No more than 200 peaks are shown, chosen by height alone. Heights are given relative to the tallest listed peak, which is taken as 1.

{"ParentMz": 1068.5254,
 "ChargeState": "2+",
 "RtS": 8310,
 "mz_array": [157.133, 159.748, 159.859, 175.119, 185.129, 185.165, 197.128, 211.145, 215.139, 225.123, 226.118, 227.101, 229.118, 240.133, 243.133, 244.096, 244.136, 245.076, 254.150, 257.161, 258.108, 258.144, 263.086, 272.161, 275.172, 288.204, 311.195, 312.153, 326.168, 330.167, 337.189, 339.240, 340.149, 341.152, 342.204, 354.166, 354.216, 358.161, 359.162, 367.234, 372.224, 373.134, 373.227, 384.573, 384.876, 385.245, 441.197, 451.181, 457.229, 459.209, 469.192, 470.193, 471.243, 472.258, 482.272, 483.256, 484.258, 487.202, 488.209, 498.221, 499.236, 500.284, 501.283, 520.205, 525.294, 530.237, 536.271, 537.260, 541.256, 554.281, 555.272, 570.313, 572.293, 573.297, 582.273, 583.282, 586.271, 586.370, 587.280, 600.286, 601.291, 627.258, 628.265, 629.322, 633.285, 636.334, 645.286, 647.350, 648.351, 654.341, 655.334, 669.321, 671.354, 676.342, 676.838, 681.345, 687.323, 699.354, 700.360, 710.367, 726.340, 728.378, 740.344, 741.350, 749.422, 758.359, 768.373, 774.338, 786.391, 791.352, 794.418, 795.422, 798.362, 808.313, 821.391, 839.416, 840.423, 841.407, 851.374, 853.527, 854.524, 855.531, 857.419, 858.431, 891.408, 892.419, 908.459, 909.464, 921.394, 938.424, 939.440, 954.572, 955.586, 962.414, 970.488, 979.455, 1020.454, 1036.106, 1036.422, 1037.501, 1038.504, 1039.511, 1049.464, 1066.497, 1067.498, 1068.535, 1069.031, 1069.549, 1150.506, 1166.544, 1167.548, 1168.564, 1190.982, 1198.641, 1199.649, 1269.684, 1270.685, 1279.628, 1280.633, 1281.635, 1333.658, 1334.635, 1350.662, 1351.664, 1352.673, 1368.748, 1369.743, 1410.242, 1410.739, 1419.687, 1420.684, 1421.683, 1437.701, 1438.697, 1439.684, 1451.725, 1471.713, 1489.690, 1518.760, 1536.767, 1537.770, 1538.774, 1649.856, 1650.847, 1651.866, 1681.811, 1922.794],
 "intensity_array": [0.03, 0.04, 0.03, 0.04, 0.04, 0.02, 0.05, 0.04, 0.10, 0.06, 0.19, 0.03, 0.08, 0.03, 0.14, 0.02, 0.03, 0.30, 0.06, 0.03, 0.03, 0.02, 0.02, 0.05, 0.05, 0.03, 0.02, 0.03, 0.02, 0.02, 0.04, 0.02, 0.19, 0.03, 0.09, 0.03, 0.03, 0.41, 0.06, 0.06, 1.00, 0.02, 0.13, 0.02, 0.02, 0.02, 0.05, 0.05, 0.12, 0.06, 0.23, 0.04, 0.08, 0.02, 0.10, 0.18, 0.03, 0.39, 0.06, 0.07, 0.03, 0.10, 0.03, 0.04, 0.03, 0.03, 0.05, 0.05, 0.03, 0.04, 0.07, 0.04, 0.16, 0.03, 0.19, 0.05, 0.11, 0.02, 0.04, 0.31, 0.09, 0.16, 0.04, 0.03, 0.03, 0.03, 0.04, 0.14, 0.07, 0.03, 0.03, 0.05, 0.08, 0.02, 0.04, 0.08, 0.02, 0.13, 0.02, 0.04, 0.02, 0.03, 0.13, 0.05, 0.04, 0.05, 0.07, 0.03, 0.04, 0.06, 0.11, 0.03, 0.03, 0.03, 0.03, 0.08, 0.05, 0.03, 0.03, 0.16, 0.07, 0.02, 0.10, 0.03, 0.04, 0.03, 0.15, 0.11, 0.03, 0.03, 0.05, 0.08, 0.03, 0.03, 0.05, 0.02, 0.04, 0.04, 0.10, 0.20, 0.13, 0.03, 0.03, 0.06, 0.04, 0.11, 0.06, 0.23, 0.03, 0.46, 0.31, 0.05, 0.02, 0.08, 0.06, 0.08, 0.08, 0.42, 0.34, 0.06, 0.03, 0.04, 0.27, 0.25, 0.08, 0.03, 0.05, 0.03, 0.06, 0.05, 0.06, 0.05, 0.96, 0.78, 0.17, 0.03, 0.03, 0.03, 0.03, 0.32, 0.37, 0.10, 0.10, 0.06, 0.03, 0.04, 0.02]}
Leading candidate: ELDELVSAIEENFFQPQK (0.99)
Modified residues: none; Explained intensity: 71%; Cleavages seen: 15 of 17; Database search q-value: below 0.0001; Measured neutral mass: 2135.036 Da; Residues the ladder does not order: E1-L2, Q17-K18
Annotated peaks:
* 157.13 = AI-CO internal
* 185.13 = AI internal
* 215.14 = a(2)
* 225.12 = b(2)-H2O
* 226.12 = QP internal
* 229.12 = LD internal
* 243.13 = b(2)
* 244.14 = b(2) iso1
* 245.08 = DE internal
* 254.15 = SAI-H2O internal
* 257.16 = y(2)-H2O
* 258.14 = y(2)-NH3
* 272.16 = SAI internal
* 275.17 = y(2)
* 330.17 = a(3)
* 340.15 = b(3)-H2O
* 341.15 = b(3)-H2O iso1
* 342.20 = ELV internal
* 354.22 = y(3)-H2O
* 358.16 = b(3)
* 359.16 = b(3) iso1
* 372.22 = y(3)
* 373.13 = EEN internal
* 373.23 = y(3) iso1
* 457.23 = DELV internal
* 459.21 = a(4)
* 469.19 = b(4)-H2O
* 470.19 = b(4)-H2O iso1
* 471.24 = LDEL internal
* 482.27 = y(4)-H2O
* 483.26 = y(4)-NH3
* 484.26 = y(4)-NH3 iso1
* 487.20 = b(4)
* 488.21 = b(4) iso1
* 500.28 = y(4)
* 501.28 = y(4) iso1
* 520.21 = EENF internal
* 572.29 = a(5)
* 573.30 = a(5) iso1
* 582.27 = b(5)-H2O
* 600.29 = b(5)
* 601.29 = b(5) iso1
* 647.35 = y(5)
* 648.35 = y(5) iso1
* 681.35 = b(6)-H2O
* 699.35 = b(6)
* 700.36 = b(6) iso1
* 768.37 = b(7)-H2O
* 786.39 = b(7)
* 794.42 = y(6)
* 795.42 = y(6) iso1
* 839.42 = b(8)-H2O
* 840.42 = b(8)-H2O iso1
* 857.42 = b(8)
* 908.46 = y(7)
* 909.46 = y(7) iso1
* 1037.50 = y(8)
* 1038.50 = y(8) iso1
* 1039.51 = y(8) iso2
* 1166.54 = y(9)
* 1167.55 = y(9) iso1
* 1279.63 = y(10)
* 1280.63 = y(10) iso1
* 1281.64 = y(10) iso2
* 1350.66 = y(11)
* 1351.66 = y(11) iso1
* 1352.67 = y(11) iso2
* 1419.69 = y(12)-H2O
* 1420.68 = y(12)-NH3
* 1421.68 = y(12)-NH3 iso1
* 1437.70 = y(12)
* 1438.70 = y(12) iso1
* 1489.69 = b(13)
* 1518.76 = y(13)-H2O
* 1536.77 = y(13)
* 1537.77 = y(13) iso1
* 1538.77 = y(13) iso2
* 1649.86 = y(14)
* 1650.85 = y(14) iso1

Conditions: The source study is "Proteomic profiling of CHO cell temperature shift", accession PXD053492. In terms of species, the sample is from Cricetulus griseus. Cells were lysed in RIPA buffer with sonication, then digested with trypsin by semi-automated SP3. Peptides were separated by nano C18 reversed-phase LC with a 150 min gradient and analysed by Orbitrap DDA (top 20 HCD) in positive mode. Sample details: strain: CHO-K1 (monoclonal antibody producing); material: cells; medium: SFM-II; treatment: 37 °C (no shift). Digestion of the proteins employed trypsin. How were the spectra acquired? On Orbitrap Eclipse, using HCD.